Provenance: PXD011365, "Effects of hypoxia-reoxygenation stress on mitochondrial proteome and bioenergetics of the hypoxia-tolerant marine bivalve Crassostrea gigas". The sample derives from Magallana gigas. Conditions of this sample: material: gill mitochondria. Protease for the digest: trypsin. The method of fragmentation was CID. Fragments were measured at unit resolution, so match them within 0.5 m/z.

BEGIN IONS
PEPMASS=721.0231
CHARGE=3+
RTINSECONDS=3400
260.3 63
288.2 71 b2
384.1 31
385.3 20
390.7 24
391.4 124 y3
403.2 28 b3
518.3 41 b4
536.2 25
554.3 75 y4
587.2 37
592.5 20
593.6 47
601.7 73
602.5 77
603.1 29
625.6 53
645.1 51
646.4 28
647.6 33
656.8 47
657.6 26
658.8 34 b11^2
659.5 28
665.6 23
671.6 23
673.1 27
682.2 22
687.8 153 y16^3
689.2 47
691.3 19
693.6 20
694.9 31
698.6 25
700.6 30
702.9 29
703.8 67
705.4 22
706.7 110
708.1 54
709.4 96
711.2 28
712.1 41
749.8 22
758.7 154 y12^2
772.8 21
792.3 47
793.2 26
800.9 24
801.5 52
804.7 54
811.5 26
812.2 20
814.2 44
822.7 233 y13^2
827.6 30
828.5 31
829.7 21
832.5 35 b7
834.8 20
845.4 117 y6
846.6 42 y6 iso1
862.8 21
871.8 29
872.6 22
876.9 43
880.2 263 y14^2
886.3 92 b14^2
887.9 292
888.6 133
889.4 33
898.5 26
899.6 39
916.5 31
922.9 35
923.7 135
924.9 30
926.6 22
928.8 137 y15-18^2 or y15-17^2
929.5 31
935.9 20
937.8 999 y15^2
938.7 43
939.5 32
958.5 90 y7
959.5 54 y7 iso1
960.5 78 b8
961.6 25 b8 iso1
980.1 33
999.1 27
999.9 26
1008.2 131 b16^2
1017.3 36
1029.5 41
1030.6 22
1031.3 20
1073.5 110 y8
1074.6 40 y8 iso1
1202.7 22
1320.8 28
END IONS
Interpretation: TWDDKSVQKDIQYYPFK
Reliability: 99%
Runners-up: none
PTMs: none
Calculated mass: 2160.0528 Da
Mass error: -2.5 ppm
Matched intensity: 50%
Bond coverage: 13 of 16
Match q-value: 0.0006
Precursor neutral mass: 2160.047 Da